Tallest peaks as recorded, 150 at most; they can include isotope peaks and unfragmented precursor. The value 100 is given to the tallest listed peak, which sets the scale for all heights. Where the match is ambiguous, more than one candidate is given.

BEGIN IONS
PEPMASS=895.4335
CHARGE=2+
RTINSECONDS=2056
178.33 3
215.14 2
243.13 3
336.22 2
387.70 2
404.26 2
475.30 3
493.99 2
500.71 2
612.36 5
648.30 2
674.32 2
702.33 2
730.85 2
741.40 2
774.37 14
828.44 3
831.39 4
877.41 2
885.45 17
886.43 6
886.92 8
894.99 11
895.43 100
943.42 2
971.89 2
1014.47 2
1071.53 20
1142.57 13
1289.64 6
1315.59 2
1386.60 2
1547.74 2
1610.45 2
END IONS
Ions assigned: 215.14 a(2), 243.13 b(2), 404.26 y(3), 475.30 y(4), 612.36 y(5), 648.30 b(6), 730.85 y(13)++, 741.40 y(6), 774.37 y(14)++, 885.45 y(8), 886.43 precursor-H2O++, 886.92 precursor-NH3++, 895.43 precursor++, 1071.53 y(9), 1142.57 y(10), 1289.64 y(11), 1386.60 b(13), 1547.74 y(14)
Match: LESGNFAWGSEHATRK (confidence 0.99)
PTMs: none
Elemental formula: C78H116N24O25
Calculated monoisotopic mass: 1788.8543 Da
Mass error: -1.1 ppm
Bonds covered: 10 of 15
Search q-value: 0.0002
Observed mass: 1788.852 Da
Order not shown by the fragments: L1-E2, G4-N5, G9-S10, T14-K16

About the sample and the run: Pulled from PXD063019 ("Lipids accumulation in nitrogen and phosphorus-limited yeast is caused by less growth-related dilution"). Organisms in this study: Yarrowia lipolytica and Rhodotorula toruloides. Sample conditions: strain: IFO0880; material: cells; method: label-free data-dependent acquisition, Orbitrap Fusion Lumos. The proteins were cleaved with trypsin. Fragmentation: HCD.